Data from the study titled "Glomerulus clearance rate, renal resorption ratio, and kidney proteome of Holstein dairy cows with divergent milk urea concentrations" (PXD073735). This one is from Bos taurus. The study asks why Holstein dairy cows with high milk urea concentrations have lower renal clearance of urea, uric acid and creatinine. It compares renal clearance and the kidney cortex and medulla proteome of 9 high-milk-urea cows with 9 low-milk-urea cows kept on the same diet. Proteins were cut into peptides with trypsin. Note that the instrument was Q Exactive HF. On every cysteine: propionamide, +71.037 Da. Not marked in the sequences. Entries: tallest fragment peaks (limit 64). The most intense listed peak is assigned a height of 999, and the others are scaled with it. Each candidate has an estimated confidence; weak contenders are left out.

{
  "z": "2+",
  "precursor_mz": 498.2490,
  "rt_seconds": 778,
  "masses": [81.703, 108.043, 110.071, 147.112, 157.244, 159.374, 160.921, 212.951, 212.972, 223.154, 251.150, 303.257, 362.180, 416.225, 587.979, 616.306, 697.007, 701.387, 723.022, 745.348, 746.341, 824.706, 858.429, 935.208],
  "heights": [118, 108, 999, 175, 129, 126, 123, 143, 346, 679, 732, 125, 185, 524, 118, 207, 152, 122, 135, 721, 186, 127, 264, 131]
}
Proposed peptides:
#1 HLEAEPGSR (prob. 0.99)
Mass error: +0.2 ppm
Intensity explained: 65%
Backbone bonds with an ion: 4 of 8
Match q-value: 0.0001
Protein match: Chromosome 14 open reading frame 1 ortholog (ERG28, Q3T018)
Position in protein: 127-135
Measured neutral mass: 994.483 Da
Order not shown by the fragments: A4-E5, P6-R9
Fragment assignments:
imm(H)	110.071
a_2	223.154
b_2	251.150
b_3-H2O	362.180
y_4	416.225
y_6	616.306
y_7	745.348
y_8	858.429